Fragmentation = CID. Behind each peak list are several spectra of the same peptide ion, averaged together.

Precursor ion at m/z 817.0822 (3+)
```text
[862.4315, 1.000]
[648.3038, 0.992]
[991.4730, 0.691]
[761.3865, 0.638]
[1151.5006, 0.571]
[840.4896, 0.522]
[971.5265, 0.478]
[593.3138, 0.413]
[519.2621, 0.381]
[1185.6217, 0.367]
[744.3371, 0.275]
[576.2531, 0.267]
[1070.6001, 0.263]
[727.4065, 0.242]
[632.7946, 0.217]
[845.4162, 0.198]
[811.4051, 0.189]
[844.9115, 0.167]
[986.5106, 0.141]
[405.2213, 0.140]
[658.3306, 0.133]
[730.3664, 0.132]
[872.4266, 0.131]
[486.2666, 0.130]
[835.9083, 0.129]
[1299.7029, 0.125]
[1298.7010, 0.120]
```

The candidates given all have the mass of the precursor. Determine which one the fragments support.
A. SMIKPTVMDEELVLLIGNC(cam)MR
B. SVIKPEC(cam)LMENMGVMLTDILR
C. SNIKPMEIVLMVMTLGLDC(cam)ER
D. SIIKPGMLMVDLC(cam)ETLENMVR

Answer: D

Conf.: confident, 99%
Annotation: 405.2213 [y3+] | 486.2666 [b9++] | 519.2621 [y4+] | 576.2531 [y9++] | 593.3138 [b11++] | 632.7946 [y10++] | 648.3038 [y5+] | 727.4065 [b7+] | 761.3865 [y6+] | 835.9083 [b15-H2O++] | 840.4896 [b8+] | 844.9115 [b15++] | 845.4162 [b15++ iso1] | 862.4315 [y7+] | 971.5265 [b9+] | 991.4730 [y8+] | 1070.6001 [b10+] | 1151.5006 [y9+] | 1185.6217 [b11+] | 1298.7010 [b12+] | 1299.7029 [b12+ iso1]